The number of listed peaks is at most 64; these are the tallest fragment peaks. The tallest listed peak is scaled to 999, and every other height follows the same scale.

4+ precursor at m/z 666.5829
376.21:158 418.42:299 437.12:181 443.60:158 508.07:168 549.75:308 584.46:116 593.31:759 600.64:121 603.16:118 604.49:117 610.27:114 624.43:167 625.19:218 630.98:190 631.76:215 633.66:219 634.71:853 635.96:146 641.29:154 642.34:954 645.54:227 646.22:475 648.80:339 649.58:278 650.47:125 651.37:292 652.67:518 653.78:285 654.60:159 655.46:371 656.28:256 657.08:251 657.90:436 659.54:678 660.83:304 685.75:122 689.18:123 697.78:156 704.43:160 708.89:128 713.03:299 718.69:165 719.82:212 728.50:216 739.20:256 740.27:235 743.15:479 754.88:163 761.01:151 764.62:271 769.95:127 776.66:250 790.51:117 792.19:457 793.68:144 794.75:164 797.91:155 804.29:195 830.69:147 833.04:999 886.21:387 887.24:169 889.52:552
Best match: [+229.1629]-VHAAVQPGSLDSESGIFAC[+57.0215]AFDR
Conf.: probable, 90%
Monoisotopic mass: 2662.3012 Da; Intensity explained: 21%; Taxon: Mus musculus; Stretches of unproven order: V1-Q6, P7-D11, S12-E13, S14-G15, A18-C19, F21-R23
Ions assigned:
  437.12 y3
  508.07 y4
  739.20 y6
  886.21 y7
  418.42 b6²⁺
  652.67 b11²⁺
  761.01 b13²⁺
  833.04 b15²⁺
  889.52 b16²⁺
  887.24 y7 isotope

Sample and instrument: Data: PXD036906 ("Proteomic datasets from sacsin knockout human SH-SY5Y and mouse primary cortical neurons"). Sample species: Mus musculus. The protein sample was treated with trypsin for digestion. Peptides were fragmented with CID. Fragment tolerance: 0.5 m/z.